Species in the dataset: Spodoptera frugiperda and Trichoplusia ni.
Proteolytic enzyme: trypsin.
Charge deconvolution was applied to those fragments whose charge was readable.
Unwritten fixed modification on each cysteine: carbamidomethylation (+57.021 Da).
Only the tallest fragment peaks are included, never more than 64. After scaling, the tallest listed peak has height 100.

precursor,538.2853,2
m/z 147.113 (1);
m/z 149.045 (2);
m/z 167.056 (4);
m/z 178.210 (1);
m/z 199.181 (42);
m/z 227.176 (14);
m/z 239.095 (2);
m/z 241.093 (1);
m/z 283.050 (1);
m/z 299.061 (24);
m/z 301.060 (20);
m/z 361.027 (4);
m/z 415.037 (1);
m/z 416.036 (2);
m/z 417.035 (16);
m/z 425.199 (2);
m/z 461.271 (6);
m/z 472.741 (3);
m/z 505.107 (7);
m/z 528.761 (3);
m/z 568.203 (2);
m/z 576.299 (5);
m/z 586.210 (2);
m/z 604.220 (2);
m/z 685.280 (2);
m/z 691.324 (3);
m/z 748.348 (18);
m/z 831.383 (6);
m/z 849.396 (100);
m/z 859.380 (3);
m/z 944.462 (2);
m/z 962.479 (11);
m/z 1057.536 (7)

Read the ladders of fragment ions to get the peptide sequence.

Precursor record: m/z 538.2853 | charge 2+ | neutral mass 1074.556 Da.

With water plus a proton (19.018) as the starting point, the y ladder from the C-terminus reads:
y1 147.113: +128.095 = K
y 461.271: +314.158 = possibly K + W
y 576.299: +115.028 = D
y 691.324: +115.025 = D
y 748.348: +57.024 = G
y 849.396: +101.048 = T
y 962.479: +113.083 = L/I
Going from the last y ion to the whole peptide (MH+): 113.08 = L/I

The steps fix LLTGDD(314.158 Da)K, where a mass stands for residues that they leave open. L stands for leucine or isoleucine, which have the same mass.

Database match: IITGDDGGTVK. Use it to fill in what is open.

GGTV accounts for the 314.158 gap (calc. 314.159).
The whole peptide comes to 1074.556 Da, against 1074.556 measured.

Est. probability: 0.99
Peak assignments:
147.113	y1
199.181	a2
227.176	b2
425.199	y9++
461.271	y5
472.741	y10-H2O++
576.299	y6
691.324	y7
748.348	y8
831.383	y9-H2O
849.396	y9
944.462	y10-H2O
962.479	y10